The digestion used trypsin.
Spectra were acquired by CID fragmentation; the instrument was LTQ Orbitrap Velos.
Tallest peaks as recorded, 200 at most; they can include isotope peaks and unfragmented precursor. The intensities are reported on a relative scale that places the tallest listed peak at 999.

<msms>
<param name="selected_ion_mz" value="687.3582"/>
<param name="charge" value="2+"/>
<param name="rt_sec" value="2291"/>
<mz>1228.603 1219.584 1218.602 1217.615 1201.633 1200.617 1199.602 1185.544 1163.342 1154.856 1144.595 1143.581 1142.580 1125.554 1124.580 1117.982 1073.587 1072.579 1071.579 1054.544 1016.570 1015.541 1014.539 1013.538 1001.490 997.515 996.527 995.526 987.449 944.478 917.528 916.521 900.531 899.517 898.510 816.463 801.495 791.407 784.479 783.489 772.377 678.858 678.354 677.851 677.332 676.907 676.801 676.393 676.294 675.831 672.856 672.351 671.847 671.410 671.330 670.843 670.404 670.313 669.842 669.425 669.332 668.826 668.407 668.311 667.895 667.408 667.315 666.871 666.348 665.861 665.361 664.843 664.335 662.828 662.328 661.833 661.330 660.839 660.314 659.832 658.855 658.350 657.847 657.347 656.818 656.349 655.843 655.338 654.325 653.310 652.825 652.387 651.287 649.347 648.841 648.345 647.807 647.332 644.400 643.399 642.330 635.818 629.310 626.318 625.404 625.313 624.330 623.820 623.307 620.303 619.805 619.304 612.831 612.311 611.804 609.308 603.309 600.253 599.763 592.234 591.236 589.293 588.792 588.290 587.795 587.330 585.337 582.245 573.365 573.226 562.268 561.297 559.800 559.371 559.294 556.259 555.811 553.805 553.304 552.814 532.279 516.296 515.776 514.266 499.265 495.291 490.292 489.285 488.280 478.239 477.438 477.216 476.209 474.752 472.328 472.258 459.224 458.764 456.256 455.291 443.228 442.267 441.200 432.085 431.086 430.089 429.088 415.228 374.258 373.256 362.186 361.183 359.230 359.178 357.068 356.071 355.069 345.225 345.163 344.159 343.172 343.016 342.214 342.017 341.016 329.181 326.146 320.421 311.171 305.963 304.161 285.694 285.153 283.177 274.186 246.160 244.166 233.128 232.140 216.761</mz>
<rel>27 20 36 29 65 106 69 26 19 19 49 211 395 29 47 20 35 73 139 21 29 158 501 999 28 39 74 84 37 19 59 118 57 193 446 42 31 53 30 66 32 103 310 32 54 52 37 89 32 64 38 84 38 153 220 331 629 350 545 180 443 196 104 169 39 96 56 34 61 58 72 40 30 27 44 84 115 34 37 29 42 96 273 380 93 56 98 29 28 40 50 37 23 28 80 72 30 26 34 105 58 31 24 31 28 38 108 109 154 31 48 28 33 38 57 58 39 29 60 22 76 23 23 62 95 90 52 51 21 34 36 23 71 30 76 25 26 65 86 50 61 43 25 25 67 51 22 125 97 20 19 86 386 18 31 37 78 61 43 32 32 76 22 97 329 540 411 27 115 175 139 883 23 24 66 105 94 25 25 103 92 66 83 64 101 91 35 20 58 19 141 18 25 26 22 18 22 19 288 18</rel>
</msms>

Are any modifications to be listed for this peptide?
Yes. Present: deamidation on Q11.

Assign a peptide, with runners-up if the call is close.
* KAGISGLRDDQ[+0.9840]GR: 99%

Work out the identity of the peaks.
232.140: y2; 361.183: y3; 476.209: y4; 591.236: y5; 459.224: y8++; 587.795: y11++; 623.307: y12++; 783.489: b8; 898.510: b9; 1013.538: b10; 1142.580: b11; 1199.602: b12; 343.172: y3-H2O; 344.159: y3-NH3; 573.226: y5-H2O; 987.449: y9-NH3; 995.526: b10-H2O; 1125.554: b11-NH3; 678.354: precursor-H2O++; 329.181: int. AGIS; 345.163: y3-NH3 13C; 362.186: y3 13C; 477.216: y4 13C; 592.234: y5 13C; 678.858: precursor-H2O++ 13C; 899.517: b9 13C; 996.527: b10-H2O 13C; 1014.539: b10 13C; 1015.541: b10 13C2; 1143.581: b11 13C; 1144.595: b11 13C2

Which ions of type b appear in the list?
b8, b9, b10, b11 and b12.

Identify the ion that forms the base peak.
The ion at m/z 1013.538 is b10, corresponding to the first 10 residues (KAGISGLRDD), charge 1+.

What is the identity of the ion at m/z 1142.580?
m/z 1142.580 = b11; the first 11 residues (KAGISGLRDDQ), charge 1+.